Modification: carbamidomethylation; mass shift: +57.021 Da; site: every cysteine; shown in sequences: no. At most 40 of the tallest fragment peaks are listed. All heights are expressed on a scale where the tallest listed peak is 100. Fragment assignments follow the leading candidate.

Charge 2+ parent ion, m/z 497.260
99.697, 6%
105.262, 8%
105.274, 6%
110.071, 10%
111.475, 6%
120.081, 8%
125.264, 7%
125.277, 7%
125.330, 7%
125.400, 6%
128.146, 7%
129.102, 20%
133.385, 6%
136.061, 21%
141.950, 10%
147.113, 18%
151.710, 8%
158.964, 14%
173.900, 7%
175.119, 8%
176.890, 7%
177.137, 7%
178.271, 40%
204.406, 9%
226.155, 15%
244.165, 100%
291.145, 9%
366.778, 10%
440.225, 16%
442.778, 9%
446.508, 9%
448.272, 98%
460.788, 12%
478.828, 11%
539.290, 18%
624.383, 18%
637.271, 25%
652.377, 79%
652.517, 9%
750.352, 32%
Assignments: y1 = 147.113 | y2 = 244.165 | b5 = 637.271 | b6 = 750.352 | y1-H2O = 129.102 | y2-H2O = 226.155 | b4-H3PO4 = 440.225 | b5-H3PO4 = 539.290 | b6-H3PO4 = 652.377 | precursor-H3PO4++ = 448.272
Best match: RVS[Phospho]DVLPK - high, 99%
Modifications: phosphorylation on S3 | Share of listed intensity explained: 58% | Bonds covered: 3 of 7 | Measured neutral mass: 992.505 Da

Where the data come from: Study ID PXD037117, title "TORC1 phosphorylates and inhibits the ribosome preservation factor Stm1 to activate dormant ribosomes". Organisms in this study: Saccharomyces cerevisiae and Homo sapiens. Which instrument? Orbitrap Fusion Lumos.